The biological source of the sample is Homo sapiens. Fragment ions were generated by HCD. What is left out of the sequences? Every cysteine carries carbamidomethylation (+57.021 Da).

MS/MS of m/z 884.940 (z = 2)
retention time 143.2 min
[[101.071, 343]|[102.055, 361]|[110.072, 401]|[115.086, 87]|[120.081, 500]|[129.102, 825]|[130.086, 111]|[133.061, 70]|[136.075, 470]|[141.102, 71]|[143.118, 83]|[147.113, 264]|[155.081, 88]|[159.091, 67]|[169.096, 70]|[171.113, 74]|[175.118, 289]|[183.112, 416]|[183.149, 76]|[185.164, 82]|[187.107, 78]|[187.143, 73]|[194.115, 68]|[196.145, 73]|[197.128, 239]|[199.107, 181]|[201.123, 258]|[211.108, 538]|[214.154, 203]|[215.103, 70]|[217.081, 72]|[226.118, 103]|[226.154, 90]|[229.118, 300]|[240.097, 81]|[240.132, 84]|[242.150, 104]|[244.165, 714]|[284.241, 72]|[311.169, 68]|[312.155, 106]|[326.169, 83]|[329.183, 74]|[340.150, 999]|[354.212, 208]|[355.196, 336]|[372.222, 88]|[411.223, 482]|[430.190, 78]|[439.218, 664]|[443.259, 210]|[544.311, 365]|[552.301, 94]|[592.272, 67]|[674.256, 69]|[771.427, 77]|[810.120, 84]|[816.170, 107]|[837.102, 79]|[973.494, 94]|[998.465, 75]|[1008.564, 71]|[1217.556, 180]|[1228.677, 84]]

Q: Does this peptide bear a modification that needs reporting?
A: Yes, specifically cyclisation to pyroglutamate on the N-terminus.

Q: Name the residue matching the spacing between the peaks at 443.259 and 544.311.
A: Gap: 101.052 | Match: threonine (T) | Residue mass: 101.048

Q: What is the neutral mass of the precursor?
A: The neutral mass is 1767.865 Da, from (m/z − 1.00728) × 2.

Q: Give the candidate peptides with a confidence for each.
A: [Gln->pyro-Glu]-QVEVLDESDNITAQPK
Est. probability: 0.90
Competing matches: n/a

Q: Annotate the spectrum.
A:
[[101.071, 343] [immonium Q]|[102.055, 361] [immonium E]|[110.072, 401] [?]|[115.086, 87] [?]|[120.081, 500] [?]|[129.102, 825] [y1-H2O]|[130.086, 111] [y1-NH3]|[133.061, 70] [?]|[136.075, 470] [?]|[141.102, 71] [?]|[143.118, 83] [?]|[147.113, 264] [y1]|[155.081, 88] [?]|[159.091, 67] [?]|[169.096, 70] [?]|[171.113, 74] [?]|[175.118, 289] [?]|[183.112, 416] [a2]|[183.149, 76] [?]|[185.164, 82] [?]|[187.107, 78] [?]|[187.143, 73] [?]|[194.115, 68] [?]|[196.145, 73] [?]|[197.128, 239] [?]|[199.107, 181] [?]|[201.123, 258] [internal VE-CO]|[211.108, 538] [b2]|[214.154, 203] [?]|[215.103, 70] [?]|[217.081, 72] [internal ES]|[226.118, 103] [internal QP]|[226.154, 90] [y2-H2O]|[229.118, 300] [internal VE]|[240.097, 81] [?]|[240.132, 84] [?]|[242.150, 104] [?]|[244.165, 714] [y2]|[284.241, 72] [?]|[311.169, 68] [internal NIT-H2O]|[312.155, 106] [a3]|[326.169, 83] [?]|[329.183, 74] [internal NIT]|[340.150, 999] [b3]|[354.212, 208] [y3-H2O]|[355.196, 336] [y3-NH3]|[372.222, 88] [y3]|[411.223, 482] [a4]|[430.190, 78] [internal SDNI]|[439.218, 664] [b4]|[443.259, 210] [y4]|[544.311, 365] [y5]|[552.301, 94] [b5]|[592.272, 67] [?]|[674.256, 69] [?]|[771.427, 77] [y7]|[810.120, 84] [?]|[816.170, 107] [?]|[837.102, 79] [?]|[973.494, 94] [y9]|[998.465, 75] [?]|[1008.564, 71] [?]|[1217.556, 180] [y11]|[1228.677, 84] [?]]

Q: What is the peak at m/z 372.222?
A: m/z 372.222 = y3; the last 3 residues (QPK), charge 1+.

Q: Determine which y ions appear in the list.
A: y1, y2, y3, y4, y5, y7, y9 and y11.